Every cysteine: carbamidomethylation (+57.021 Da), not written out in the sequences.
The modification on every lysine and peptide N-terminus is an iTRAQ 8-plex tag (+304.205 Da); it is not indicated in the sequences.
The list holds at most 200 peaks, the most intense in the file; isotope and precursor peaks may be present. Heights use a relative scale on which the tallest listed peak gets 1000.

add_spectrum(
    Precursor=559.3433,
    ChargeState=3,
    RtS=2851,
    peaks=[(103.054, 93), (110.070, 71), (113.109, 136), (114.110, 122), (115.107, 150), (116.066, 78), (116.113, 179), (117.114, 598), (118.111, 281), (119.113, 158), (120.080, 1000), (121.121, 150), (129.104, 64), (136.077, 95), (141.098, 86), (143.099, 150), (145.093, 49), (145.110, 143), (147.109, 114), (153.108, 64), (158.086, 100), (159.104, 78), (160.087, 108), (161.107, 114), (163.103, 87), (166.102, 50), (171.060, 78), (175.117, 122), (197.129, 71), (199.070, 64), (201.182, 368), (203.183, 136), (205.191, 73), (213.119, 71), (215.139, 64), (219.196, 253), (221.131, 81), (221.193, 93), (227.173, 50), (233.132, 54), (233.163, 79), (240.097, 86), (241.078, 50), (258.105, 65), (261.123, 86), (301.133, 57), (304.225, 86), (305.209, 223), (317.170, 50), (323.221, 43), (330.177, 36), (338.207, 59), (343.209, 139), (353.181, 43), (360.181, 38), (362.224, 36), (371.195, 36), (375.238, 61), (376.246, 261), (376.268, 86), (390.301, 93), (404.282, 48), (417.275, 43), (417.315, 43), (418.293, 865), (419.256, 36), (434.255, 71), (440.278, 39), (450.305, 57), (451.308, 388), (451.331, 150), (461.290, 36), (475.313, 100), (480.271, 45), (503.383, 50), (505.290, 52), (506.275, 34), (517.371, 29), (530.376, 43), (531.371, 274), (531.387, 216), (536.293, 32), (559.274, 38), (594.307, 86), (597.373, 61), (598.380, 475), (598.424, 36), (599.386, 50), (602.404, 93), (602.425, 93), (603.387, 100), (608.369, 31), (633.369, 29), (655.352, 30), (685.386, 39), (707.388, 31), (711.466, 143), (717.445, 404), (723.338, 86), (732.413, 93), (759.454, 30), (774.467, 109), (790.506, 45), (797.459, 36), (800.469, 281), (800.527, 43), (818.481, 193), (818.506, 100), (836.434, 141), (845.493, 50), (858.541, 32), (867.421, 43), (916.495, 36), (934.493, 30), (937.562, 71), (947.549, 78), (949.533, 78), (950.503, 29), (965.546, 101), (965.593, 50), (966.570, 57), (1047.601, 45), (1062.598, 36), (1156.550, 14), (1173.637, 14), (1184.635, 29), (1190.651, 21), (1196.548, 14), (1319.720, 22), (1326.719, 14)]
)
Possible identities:
* IIADTFLFK (very strong)
Modified residues: only the fixed ones | Formula: C67[13C]14H130N16[15N]2O19 | Error: -5.3 ppm | Share of listed intensity explained: 39% | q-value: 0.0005 | Source protein: Isopentenyl-diphosphate Delta-isomerase 1 (Idi1, P58044) | Order not fixed by the main ion series: none
Interpreted peaks: 451.308 y1, 598.380 y2, 711.466 y3, 858.541 y4, 418.293 b1, 531.387 b2, 602.425 b3, 717.445 b4, 818.481 b5, 965.546 b6, 800.469 b5-18, 947.549 b6-18, 390.301 a1, 503.383 a2, 937.562 a6, 305.209 whole tag, 113.109 reporter ion, 114.110 reporter ion, 115.107 reporter ion, 116.113 reporter ion, 117.114 reporter ion, 118.111 reporter ion, 119.113 reporter ion, 121.121 reporter ion, 599.386 y2+i
Probable co-eluting peptide: AVQEIAEQLLLENHPAR/4 at m/z 559.56, with 175.117 y1, 343.209 y3, 475.313 b2, 594.307 y5, 732.413 b4, 836.434 y7, 845.493 b5, 1062.598 y9, 1173.637 b8, 1190.651 y10

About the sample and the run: The sample was obtained from Mus musculus. Sample details: material: cultured fibroblast cells; time: 24 h treatment; medium: DMEM with 10% fetal bovine serum; mixed in run: normal NIH-3T3 and Ras-transformed NIH-3T3 cells treated with vehicle (DMSO), geldanamycin, PU-H71 or pochoxime A. Enzymatic digestion was performed using trypsin. MS/MS acquired on TripleTOF 5600.